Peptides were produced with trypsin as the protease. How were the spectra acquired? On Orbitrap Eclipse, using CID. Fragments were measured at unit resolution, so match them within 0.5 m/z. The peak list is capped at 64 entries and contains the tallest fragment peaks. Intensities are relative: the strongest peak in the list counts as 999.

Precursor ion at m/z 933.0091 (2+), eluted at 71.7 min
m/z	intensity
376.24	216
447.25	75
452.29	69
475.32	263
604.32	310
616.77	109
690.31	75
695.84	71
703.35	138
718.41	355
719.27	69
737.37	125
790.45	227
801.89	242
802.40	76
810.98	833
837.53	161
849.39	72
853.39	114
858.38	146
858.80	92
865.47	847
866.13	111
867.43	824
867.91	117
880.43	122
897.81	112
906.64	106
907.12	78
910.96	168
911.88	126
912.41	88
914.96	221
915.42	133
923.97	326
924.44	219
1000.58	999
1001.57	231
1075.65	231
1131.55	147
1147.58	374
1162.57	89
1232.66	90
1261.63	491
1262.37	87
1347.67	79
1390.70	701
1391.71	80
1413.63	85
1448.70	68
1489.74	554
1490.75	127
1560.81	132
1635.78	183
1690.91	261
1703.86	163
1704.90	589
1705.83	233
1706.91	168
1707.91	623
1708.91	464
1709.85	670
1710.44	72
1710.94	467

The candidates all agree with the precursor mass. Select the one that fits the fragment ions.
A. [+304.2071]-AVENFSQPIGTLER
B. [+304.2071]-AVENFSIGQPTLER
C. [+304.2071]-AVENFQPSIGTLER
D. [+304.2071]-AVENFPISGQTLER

D, sequence [+304.2071]-AVENFPISGQTLER.

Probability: 99%
Ions assigned:
ion	m/z
y6	703.35
y7	790.45
y8++	452.29
y9	1000.58
y10	1147.58
y11	1261.63
y12	1390.70
y12++	695.84
y13	1489.74
b1	376.24
b2	475.32
b3	604.32
b4	718.41
b5	865.47
b7	1075.65
b8	1162.57
b10	1347.67
b11	1448.70
b13	1690.91
a2	447.25
a4	690.31
a5	837.53
parent-H2O++	923.97
b4 M+1	719.27
y9 M+1	1001.57
y12 M+1	1391.71
y13 M+1	1490.75